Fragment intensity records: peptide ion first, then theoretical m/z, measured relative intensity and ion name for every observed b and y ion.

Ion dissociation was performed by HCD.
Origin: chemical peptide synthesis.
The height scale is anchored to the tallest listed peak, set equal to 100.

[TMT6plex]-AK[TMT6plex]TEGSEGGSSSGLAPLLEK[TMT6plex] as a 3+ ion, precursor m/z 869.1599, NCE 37
1593.812;2.0 b13,
1275.694;2.0 b9,
1161.652;4.0 b7,
1156.714;3.0 y9,
1069.682;4.0 y8,
899.576;22.0 y6,
889.470;21.0 b15^2,
888.555;5.0 b4,
853.952;29.0 b14^2,
828.539;100.0 y5,
797.410;85.0 b13^2,
768.899;23.0 b12^2,
731.486;18.0 y4,
725.383;16.0 b11^2,
681.867;24.0 b10^2,
658.465;4.0 b2,
638.351;14.0 b9^2,
618.402;49.0 y3,
609.840;12.0 b8^2,
581.329;19.0 b7^2,
516.808;5.0 b6^2,
505.318;42.0 y2,
473.292;3.0 b5^2,
450.292;3.0 y6^2,
444.781;11.0 b4^2,
414.773;14.0 y5^2,
376.276;41.0 y1,
301.207;5.0 b1

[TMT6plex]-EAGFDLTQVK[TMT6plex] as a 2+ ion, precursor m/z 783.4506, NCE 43
1207.688;3.0 y9,
1190.625;3.0 b9,
1136.651;2.0 y8,
1091.557;10.0 b8,
1079.630;1.0 y7,
963.498;12.0 b7,
932.561;4.0 y6,
862.451;20.0 b6,
817.534;14.0 y5,
749.367;100.0 b5,
704.450;16.0 y4,
634.340;16.0 b4,
603.403;17.0 y3,
487.271;37.0 b3,
475.344;34.0 y2,
430.250;35.0 b2,
376.276;77.0 y1,
359.213;92.0 b1

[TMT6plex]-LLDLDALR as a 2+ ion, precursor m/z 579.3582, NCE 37
983.597;14.0 b7,
870.513;43.0 b6,
815.462;21.0 y7,
799.476;97.0 b5,
702.378;10.0 y6,
684.449;12.0 b4,
587.351;56.0 y5,
571.365;70.0 b3,
474.267;4.0 y4,
456.338;14.0 b2,
359.240;100.0 y3,
343.254;29.0 b1,
288.203;4.0 y2,
175.119;66.0 y1

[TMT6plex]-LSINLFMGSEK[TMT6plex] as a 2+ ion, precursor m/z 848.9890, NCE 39
1354.724;28.0 y10,
1267.692;10.0 y9,
1154.608;34.0 y8,
1105.628;10.0 b8,
1048.606;16.0 b7,
1040.565;27.0 y7,
927.481;67.0 y6,
917.566;54.0 b6,
780.412;73.0 y5,
770.497;79.0 b5,
657.413;100.0 b4,
649.372;75.0 y4,
592.350;28.0 y3,
543.370;49.0 b3,
505.318;28.0 y2,
430.286;100.0 b2,
376.276;92.0 y1,
343.254;94.0 b1

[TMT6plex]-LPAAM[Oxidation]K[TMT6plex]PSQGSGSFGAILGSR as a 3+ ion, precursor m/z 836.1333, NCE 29
1777.976;1.3 y16,
1420.718;42.3 y15,
1323.665;6.4 y14,
1236.633;6.4 y13,
1166.640;3.8 b20^2,
1108.575;19.2 y12,
1094.614;2.6 b18^2,
1086.675;1.3 b6,
1082.573;62.8 y20^2,
1051.553;46.1 y11,
1038.072;6.4 b17^2,
1034.046;2.6 y19^2,
998.528;3.8 y18^2,
981.530;9.0 b16^2,
964.521;9.0 y10,
963.009;2.6 y17^2,
946.011;1.3 b15^2,
917.500;3.8 b14^2,
907.500;2.6 y9,
889.492;11.5 y16^2,
843.966;3.8 b13^2,
820.468;6.4 y8,
800.450;3.8 b12^2,
729.417;1.3 b5,
728.423;2.6 b10^2,
710.863;2.6 y15^2,
699.913;6.4 b9^2,
673.399;6.4 y7,
582.381;3.8 b4,
545.341;2.6 y5,
543.841;11.5 b6^2,
511.344;6.4 b3,
440.307;2.6 b2,
432.257;5.1 y4,
343.254;100.0 b1,
319.172;5.1 y3,
175.119;10.3 y1

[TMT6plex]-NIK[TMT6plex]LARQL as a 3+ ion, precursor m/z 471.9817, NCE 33
499.842;100.0 b5^2,
464.323;100.0 b4^2,
407.781;66.7 b3^2

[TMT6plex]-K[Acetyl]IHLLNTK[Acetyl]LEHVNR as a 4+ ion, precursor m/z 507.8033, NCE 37
767.416;29.0 y6,
654.332;41.0 y5,
650.419;39.0 b3,
631.395;12.0 b8^2,
576.810;17.0 y9^2,
546.342;25.0 b7^2,
525.289;55.0 y4,
513.360;29.0 b2,
495.819;21.0 b6^2,
469.264;12.0 y7^2,
438.797;13.0 b5^2,
400.276;29.0 b1,
388.230;35.0 y3,
382.255;25.0 b4^2,
325.713;100.0 b3^2,
289.162;18.0 y2,
263.148;23.0 y4^2,
175.119;15.0 y1

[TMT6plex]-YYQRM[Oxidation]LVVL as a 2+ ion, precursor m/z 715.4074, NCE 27
1199.644;2.0 b7,
1037.581;4.0 y8,
874.518;2.0 y7,
840.457;3.0 b4,
649.860;100.0 b8^2,
600.326;71.0 b7^2,
556.297;3.0 b2,
550.792;11.0 b6^2,
494.250;3.0 b5^2,
420.732;5.0 b4^2,
393.234;13.0 b1,
330.239;2.0 y3,
231.170;12.0 y2